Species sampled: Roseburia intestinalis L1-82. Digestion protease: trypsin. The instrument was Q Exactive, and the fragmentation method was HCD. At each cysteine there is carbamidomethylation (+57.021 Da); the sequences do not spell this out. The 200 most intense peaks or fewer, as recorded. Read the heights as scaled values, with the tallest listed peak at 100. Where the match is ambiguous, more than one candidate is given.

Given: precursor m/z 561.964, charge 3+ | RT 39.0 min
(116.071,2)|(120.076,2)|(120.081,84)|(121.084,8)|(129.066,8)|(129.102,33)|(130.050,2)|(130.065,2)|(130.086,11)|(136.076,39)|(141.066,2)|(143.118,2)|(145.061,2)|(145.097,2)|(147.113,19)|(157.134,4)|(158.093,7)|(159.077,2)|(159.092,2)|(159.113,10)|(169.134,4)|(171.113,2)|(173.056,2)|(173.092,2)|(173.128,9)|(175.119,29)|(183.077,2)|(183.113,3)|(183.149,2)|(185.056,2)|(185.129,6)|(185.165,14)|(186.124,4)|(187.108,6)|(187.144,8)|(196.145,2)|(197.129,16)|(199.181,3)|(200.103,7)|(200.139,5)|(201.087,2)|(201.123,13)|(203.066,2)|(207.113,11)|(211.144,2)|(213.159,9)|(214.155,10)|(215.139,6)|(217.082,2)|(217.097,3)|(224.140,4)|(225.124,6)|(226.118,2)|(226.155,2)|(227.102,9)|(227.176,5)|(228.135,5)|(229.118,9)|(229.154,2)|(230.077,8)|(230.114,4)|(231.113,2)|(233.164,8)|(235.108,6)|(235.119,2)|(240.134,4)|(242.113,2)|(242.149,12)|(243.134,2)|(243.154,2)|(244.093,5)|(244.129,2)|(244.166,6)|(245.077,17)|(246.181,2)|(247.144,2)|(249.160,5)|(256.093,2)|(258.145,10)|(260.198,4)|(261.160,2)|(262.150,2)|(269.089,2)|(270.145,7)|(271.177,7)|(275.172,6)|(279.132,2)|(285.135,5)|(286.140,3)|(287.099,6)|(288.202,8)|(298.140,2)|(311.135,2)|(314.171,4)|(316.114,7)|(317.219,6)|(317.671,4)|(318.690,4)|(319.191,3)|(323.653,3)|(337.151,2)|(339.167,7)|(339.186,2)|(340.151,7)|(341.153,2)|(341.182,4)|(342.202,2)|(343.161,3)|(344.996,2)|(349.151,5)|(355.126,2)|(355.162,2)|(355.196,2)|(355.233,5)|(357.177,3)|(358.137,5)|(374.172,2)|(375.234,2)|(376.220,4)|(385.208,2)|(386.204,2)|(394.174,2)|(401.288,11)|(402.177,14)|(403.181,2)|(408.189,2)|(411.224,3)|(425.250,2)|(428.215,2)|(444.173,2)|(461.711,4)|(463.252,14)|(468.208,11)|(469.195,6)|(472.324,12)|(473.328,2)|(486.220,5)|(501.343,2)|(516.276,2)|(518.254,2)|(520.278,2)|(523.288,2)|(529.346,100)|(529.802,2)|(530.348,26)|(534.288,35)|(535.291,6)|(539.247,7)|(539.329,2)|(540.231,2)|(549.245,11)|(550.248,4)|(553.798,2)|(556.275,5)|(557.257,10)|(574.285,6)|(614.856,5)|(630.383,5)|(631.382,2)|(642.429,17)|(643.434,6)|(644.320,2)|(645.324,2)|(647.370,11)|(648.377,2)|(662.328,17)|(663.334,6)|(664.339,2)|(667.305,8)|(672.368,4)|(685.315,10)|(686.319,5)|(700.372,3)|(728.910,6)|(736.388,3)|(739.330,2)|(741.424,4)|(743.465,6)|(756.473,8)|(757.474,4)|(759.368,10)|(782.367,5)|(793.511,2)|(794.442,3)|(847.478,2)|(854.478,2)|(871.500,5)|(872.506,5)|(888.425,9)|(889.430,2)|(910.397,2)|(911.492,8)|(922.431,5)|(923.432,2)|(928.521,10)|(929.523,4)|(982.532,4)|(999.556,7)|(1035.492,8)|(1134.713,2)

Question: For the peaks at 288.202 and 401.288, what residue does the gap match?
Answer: Spacing 113.086 -> leucine or isoleucine (L/I), residue mass 113.084.

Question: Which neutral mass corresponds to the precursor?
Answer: (m/z − 1.00728) × 3 = 1682.870 Da.

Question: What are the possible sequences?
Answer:
  QLDEAQAGDNIGALLR (prob. 0.99)

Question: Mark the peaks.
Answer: 158.093 y1-NH3, 175.119 y1, 214.155 a2, 224.140 b2-H2O, 225.124 b2-NH3, 242.149 b2, 243.154 b2 isotope, 244.093 internal AGD, 271.177 y2-NH3, 287.099 internal GDN, 288.202 y2, 316.114 internal DEA, 339.167 b3-H2O, 340.151 b3-NH3, 341.153 b3-NH3 isotope, 343.161 internal DNI, 355.233 internal IGAL, 357.177 b3, 358.137 internal AGDN, 401.288 y3, 444.173 internal DEAQ, 468.208 b4-H2O, 469.195 b4-NH3, 472.324 y4, 473.328 y4 isotope, 486.220 b4, 529.346 y5, 530.348 y5 isotope, 539.247 b5-H2O, 540.231 b5-NH3, 557.257 b5, 642.429 y6, 643.434 y6 isotope, 667.305 b6-H2O, 685.315 b6, 686.319 b6 isotope, 739.330 b7-NH3, 756.473 y7, 757.474 y7 isotope, 854.478 y8-NH3, 871.500 y8, 910.397 b9-H2O, 911.492 y9-NH3, 928.521 y9, 929.523 y9 isotope, 982.532 y10-NH3, 999.556 y10
Likely co-fragmented peptide: LPKDVM(ox)LEIEAIAVK (3+, m/z 562.33): 147.113 y1, 211.144 b2, 246.181 y2, 317.219 y3, 501.343 y5, 630.383 y6, 700.372 b6, 743.465 y7, 872.506 y8